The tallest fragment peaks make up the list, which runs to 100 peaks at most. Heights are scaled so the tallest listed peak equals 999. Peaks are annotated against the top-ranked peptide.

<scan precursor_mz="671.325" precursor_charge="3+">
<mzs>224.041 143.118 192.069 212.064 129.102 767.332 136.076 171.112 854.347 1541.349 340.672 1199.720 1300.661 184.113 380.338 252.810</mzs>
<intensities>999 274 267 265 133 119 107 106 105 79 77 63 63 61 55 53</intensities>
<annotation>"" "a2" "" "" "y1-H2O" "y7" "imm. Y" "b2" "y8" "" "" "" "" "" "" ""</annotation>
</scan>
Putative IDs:
1. GILGYSEEPLVSGDYNGNK (prob. 0.60)

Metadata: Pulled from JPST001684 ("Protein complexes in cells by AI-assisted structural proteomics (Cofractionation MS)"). Sample species: Bacillus subtilis subsp. subtilis str. 168. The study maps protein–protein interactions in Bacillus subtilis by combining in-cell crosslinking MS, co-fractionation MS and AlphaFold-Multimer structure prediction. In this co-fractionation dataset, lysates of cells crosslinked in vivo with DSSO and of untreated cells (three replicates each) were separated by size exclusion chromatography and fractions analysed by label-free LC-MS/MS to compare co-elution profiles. Sample details: strain: 168. Proteins were cut into peptides with trypsin. These spectra were measured on Q Exactive.